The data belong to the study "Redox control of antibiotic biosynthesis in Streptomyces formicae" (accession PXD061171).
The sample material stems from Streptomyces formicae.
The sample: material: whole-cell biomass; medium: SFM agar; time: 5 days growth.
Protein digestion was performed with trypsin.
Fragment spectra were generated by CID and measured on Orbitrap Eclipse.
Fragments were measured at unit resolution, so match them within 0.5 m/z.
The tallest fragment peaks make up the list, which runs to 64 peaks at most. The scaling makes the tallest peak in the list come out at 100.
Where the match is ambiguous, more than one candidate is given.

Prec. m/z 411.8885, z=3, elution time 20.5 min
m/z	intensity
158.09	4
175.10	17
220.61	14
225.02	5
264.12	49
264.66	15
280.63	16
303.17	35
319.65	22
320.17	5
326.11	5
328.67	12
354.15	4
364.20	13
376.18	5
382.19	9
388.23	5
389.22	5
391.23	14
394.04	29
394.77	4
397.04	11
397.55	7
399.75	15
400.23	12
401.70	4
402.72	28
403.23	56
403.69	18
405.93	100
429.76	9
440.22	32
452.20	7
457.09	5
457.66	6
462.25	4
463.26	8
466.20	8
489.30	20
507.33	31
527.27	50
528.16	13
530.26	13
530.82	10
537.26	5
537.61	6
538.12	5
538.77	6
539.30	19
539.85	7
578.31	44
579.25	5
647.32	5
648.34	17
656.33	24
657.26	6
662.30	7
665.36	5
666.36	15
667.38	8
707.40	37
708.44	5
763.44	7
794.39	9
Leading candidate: (tmtpro)-TTAESHQR
Confidence: high, 99%
Chemical formula: C44[13C]7H85N15[15N]2O18 | Calculated monoisotopic mass: 1232.6434 Da | Explained intensity: 57% | Backbone bonds with an ion: 6 of 7 | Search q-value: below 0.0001 | Protein match: ATP-dependent 6-phosphofructokinase (pfkA, A0A291QFJ3) | Location: 155-162 | Precursor neutral mass: 1232.644 Da
Ions assigned: 158.09 is y1-NH3 | 175.10 is y1 | 220.61 is y3^2 | 264.12 is y4^2 | 303.17 is y2 | 319.65 is y5-H2O^2 | 328.67 is y5^2 | 354.15 is b4^2 | 364.20 is y6^2 | 405.93 is prec-H2O^3 | 440.22 is y3 | 466.20 is b6^2 | 489.30 is b2-H2O | 507.33 is b2 | 527.27 is y4 | 528.16 is y4 13C | 530.26 is b7^2 | 578.31 is b3 | 579.25 is b3 13C | 656.33 is y5 | 657.26 is y5 13C | 707.40 is b4 | 708.44 is b4 13C | 794.39 is b5